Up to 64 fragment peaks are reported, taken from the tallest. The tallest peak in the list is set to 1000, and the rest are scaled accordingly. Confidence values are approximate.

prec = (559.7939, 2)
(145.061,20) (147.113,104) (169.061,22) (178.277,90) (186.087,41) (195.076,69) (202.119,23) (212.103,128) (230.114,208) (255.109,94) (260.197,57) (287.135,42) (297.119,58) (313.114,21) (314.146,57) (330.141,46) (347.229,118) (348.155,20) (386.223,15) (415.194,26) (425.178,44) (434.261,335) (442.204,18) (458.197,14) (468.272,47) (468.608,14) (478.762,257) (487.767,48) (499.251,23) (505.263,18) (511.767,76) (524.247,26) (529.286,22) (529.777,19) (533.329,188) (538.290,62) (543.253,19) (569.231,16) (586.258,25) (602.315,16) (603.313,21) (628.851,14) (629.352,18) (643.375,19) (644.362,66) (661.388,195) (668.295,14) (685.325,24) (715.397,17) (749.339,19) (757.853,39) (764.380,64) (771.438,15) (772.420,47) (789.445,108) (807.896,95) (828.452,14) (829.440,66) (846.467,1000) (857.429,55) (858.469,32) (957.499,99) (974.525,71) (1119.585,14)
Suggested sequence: (carb)-TQGQQVSSLK
Chance of being right: 80%
Neutral mass: 1117.573 Da
Fragment ions: 846.47 [y8] | 434.26 [y4] | 478.76 [y9-H2O++] | 661.39 [y6] | 533.33 [y5] | 347.23 [y3] | 789.45 [y7] | 147.11 [y1] | 957.50 [y9-NH3] | 255.11 [b2-H2O] | 974.53 [y9] | 644.36 [y6-NH3] | 829.44 [y8-NH3] | 260.20 [y2] | 314.15 [int QGQ] | 487.77 [y9++] | 772.42 [y7-NH3] | 330.14 [b3] | 186.09 [int QG] | 586.26 [b5] | 685.33 [b6] | 313.11 [b3-NH3] | 145.06 [b1] | 643.38 [y6-H2O] | 442.20 [int QGQQ] | 569.23 [b5-NH3] | 386.22 [y7-H2O++] | 771.44 [y7-H2O] | 828.45 [y8-H2O] | 668.30 [b6-NH3] | 458.20 [b4]

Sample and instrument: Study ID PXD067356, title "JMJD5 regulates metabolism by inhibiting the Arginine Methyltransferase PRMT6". The study covers Homo sapiens and Mus musculus. Recorded for this sample: genotype: JMJD5 wild type. Peptides were generated by digestion with trypsin. The mass spectrometer used was Orbitrap Fusion Lumos, with HCD as the fragmentation method.